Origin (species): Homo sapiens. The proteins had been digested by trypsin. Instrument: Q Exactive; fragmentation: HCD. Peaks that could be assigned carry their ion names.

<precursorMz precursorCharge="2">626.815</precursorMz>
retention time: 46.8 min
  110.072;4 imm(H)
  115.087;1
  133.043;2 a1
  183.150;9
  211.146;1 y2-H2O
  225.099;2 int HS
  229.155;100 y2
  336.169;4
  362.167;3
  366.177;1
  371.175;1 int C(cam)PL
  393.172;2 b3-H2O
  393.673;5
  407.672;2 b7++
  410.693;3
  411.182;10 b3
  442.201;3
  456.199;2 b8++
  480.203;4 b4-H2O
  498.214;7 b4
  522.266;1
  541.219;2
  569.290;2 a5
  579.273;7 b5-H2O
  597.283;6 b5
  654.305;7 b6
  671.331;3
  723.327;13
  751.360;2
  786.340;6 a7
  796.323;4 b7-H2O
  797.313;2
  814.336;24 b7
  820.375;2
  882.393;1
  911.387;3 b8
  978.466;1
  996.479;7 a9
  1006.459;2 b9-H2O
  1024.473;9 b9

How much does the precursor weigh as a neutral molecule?
It is 1251.615 Da, since (m/z − 1.00728) × 2 gives that value.

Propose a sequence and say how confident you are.
1. C(cam)LHSVGC(cam)PLPL: secure

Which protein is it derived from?
Phosphoenolpyruvate carboxykinase, cytosolic [GTP] (PCK1, P35558), residues 192 to 202.